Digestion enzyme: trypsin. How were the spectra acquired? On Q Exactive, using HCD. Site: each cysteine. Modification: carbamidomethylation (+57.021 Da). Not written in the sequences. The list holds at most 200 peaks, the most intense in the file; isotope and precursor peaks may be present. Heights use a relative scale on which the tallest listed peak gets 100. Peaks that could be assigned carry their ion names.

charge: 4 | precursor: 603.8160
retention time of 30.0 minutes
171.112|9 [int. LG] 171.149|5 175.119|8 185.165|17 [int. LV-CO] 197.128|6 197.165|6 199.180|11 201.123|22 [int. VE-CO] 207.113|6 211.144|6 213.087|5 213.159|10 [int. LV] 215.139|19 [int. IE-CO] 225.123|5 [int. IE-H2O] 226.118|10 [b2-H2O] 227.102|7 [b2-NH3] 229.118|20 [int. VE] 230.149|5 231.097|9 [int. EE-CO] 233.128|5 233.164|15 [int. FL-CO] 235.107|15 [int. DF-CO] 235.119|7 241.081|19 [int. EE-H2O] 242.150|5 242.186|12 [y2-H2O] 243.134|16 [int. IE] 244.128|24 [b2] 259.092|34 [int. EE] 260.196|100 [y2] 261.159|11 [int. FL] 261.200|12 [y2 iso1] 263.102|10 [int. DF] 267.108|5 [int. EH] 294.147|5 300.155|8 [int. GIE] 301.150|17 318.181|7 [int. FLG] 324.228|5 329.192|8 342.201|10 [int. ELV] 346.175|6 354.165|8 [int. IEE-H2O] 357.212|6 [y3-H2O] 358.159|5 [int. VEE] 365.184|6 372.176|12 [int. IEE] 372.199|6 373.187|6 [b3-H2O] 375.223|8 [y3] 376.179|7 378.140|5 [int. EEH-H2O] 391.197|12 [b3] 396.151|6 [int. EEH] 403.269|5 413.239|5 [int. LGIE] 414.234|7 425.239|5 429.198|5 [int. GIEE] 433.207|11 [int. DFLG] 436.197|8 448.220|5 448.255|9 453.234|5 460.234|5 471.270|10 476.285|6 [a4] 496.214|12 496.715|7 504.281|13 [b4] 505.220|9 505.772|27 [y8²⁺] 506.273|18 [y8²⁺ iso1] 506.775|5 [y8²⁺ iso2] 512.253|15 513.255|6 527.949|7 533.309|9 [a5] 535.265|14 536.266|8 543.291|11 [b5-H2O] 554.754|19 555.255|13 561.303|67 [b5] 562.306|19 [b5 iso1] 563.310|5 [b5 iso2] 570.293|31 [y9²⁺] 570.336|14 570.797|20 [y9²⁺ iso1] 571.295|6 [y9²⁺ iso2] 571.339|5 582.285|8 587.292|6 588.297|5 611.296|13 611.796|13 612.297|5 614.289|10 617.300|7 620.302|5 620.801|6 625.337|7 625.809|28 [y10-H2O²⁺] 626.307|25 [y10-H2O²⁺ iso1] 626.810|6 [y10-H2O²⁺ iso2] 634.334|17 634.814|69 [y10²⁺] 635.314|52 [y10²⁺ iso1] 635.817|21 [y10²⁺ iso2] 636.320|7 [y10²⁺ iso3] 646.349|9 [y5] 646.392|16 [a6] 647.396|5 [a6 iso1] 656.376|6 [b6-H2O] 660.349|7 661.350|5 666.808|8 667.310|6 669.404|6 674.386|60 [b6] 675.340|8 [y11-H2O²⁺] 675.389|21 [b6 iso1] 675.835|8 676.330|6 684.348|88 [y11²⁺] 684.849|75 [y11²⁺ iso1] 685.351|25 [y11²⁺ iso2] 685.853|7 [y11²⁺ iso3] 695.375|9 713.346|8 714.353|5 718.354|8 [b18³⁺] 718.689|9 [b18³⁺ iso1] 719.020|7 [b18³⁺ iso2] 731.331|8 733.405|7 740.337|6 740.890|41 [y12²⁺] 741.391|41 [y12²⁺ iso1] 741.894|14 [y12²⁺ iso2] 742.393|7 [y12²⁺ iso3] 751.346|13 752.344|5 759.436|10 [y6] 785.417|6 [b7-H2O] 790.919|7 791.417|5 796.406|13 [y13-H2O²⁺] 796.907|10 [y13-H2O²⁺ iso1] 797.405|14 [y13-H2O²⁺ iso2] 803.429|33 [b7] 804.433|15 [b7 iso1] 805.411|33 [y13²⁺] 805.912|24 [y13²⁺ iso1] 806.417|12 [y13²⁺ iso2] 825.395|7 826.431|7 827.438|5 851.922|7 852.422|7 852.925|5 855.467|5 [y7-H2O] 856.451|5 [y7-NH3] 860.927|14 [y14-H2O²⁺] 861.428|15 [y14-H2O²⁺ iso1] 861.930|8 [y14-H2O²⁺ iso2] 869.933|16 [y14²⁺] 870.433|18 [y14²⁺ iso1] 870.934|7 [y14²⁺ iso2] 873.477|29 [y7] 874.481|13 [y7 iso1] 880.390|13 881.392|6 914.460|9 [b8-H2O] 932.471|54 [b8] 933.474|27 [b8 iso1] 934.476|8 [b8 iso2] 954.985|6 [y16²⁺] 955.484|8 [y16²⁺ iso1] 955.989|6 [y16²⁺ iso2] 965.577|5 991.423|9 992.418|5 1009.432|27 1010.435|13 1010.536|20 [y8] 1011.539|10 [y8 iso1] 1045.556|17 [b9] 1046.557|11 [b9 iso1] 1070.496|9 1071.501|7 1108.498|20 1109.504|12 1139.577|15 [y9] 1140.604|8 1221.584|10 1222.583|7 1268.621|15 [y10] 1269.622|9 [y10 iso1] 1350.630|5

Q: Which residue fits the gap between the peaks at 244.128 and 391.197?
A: The match is phenylalanine (F): gap 147.069, residue mass 147.068.

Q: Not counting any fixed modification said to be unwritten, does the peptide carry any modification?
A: No modification to report.

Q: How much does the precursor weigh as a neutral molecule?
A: Take the m/z, subtract 1.00728, multiply what remains by 4, and you get 2411.235 Da.

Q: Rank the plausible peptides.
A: KDFLGIEELVEEHNIRDDLK 99%

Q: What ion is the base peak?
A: Peak at m/z 260.196, assigned y2: the last 2 residues (LK), charge 1+.

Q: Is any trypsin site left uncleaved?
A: 2 altogether: after K1 and R16.

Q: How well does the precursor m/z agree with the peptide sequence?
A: The expected m/z is 603.8156, making the error +0.7 ppm.